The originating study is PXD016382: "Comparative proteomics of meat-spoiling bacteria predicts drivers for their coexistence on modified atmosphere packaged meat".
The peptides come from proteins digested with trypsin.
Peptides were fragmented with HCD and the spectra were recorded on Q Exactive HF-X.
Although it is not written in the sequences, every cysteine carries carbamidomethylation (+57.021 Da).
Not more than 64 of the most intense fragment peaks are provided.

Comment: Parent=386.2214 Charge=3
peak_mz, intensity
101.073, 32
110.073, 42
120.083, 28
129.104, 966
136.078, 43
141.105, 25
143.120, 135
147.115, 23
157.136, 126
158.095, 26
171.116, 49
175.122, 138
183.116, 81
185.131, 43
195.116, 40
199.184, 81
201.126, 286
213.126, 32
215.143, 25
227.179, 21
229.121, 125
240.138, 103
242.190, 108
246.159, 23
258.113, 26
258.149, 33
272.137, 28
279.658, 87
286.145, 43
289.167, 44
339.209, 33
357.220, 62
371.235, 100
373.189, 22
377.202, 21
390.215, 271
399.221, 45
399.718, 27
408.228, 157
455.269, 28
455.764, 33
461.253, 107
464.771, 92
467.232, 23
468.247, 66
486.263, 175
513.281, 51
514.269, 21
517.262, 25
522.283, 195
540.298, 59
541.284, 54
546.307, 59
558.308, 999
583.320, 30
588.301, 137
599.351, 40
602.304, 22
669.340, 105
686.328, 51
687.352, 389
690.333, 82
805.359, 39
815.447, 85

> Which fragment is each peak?
  158.095 y1-NH3
  175.122 y1
  201.126 a2
  229.121 b2
  240.138 int KE-H2O
  242.190 int LK
  258.149 int KE
  272.137 y2-NH3
  279.658 y5^2
  289.167 y2
  357.220 int DLK
  371.235 int LKE
  373.189 y3-NH3
  390.215 y3
  399.221 y7-H2O^2
  399.718 y7-NH3^2
  408.228 y7^2
  455.764 y8-H2O^2
  461.253 y4
  464.771 y8^2
  486.263 int DLKE
  513.281 y9-H2O^2
  522.283 y9^2
  540.298 y5-H2O
  541.284 y5-NH3
  558.308 y5
  599.351 b5
  669.340 y6-H2O
  687.352 y6
  815.447 y7

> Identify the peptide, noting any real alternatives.
1. IDLKEPATNR (almost certain)

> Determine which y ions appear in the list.
y1, y2, y3, y4, y5, y6, y7, y8 and y9.

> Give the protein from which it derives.
DUF4097 domain-containing protein (CKN69_02185, A0A7Z8D0L7, Carnobacterium divergens), residues 111 to 120.

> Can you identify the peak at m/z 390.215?
The identity of the m/z 390.215 peak is y3: the last 3 residues (TNR), charge 1+.

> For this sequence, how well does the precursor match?
Calculation gives m/z 386.2155, hence an error of +15.2 ppm.